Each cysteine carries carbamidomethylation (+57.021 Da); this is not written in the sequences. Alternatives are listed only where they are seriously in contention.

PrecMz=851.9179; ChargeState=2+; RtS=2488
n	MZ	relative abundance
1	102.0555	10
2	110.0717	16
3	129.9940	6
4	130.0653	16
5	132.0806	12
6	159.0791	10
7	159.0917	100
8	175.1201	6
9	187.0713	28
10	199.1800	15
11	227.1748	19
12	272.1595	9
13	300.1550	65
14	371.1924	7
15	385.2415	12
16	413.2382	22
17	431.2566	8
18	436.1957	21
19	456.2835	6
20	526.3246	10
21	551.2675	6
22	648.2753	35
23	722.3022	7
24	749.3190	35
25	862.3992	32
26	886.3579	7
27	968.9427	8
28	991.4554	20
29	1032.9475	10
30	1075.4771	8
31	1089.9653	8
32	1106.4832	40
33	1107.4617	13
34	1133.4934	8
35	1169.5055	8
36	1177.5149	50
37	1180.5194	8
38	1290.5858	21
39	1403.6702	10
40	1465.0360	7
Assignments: 175.12 -> y(1) +R, 436.20 -> y(3) +TC, 648.28 -> y(5) +PD, 749.32 -> y(6) +T, 862.40 -> y(7) +I, 991.46 -> y(8) +E, 1106.48 -> y(9) +D, 1177.51 -> y(10) +A, 1290.59 -> y(11) +L, 1403.67 -> y(12) +L, 187.07 -> b(2) +GE, 300.16 -> b(3) +I, 413.24 -> b(4) +L, 526.32 -> b(5) +L, 159.08 -> a(2), 272.16 -> a(3), 385.24 -> a(4), 199.18 -> int IL-CO, 227.17 -> int IL, 102.06 -> imm(E)
Call: GEILLADEITPDTCR
Conf.: firm, 99%
Competing matches: none close
Error: -1.8 ppm
Matched intensity: 63%
Observed mass: 1701.821 Da
Order not fixed by the main ion series: G1-E2, P11-D12, T13-C14

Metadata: enzyme=trypsin. Precursors were fragmented using HCD; instrument: Q Exactive HF.